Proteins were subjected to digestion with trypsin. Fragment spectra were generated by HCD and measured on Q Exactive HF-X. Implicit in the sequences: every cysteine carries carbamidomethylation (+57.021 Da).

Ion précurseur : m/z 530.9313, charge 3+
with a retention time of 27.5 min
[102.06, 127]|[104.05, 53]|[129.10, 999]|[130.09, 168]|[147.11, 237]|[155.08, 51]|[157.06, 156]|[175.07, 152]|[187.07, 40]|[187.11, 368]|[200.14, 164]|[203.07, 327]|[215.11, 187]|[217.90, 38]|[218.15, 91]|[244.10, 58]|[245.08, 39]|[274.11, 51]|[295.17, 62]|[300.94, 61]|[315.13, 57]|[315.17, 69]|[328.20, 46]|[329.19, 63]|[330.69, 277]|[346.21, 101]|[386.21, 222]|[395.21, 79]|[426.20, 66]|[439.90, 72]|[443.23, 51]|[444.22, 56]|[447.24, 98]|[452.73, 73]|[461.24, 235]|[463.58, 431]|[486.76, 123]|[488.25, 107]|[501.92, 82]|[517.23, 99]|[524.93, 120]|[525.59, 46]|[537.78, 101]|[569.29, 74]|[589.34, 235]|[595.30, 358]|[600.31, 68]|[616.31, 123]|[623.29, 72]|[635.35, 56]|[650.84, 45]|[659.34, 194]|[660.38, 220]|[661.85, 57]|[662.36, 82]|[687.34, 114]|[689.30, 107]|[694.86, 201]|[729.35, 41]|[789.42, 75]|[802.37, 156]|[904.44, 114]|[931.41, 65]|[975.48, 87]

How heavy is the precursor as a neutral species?
Using (m/z − 1.00728) × 3, the mass is 1589.772 Da.

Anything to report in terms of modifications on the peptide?
Yes, deamidation on N8.

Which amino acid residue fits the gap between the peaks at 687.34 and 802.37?
Taking the difference yields 115.03, in agreement with asparagine (N) with deamidation, residue mass 115.03.

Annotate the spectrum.
147.11 is y1, 218.15 is y2, 346.21 is y3, 461.24 is y4, 589.34 is y5, 295.17 is y5++, 660.38 is y6, 330.69 is y6++, 789.42 is y7, 395.21 is y7++, 904.44 is y8, 452.73 is y8++, 975.48 is y9, 488.25 is y9++, 537.78 is y10++, 595.30 is y11++, 659.34 is y12++, 439.90 is y12+++, 694.86 is y13++, 463.58 is y13+++, 501.92 is y14+++, 203.07 is b2, 274.11 is b3, 517.23 is b5, 616.31 is b6, 687.34 is b7, 802.37 is b8, 931.41 is b9, 623.29 is b12++, 129.10 is y1-H2O, 130.09 is y1-NH3, 200.14 is y2-H2O, 328.20 is y3-H2O, 329.19 is y3-NH3, 443.23 is y4-H2O, 444.22 is y4-NH3, 386.21 is y7-H2O++, 650.84 is y12-NH3++, 175.07 is a2, 524.93 is p-H2O+++, 187.07 is DA internal, 187.11 is DV-CO internal, 215.11 is DV internal, 244.10 is DQ internal, 245.08 is N(deam)E internal, 315.13 is DQA internal, 315.17 is DAK internal, 102.06 is imm(E)

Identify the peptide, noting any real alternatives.
SDAKDVAN(deam)EAKDQAK - near certain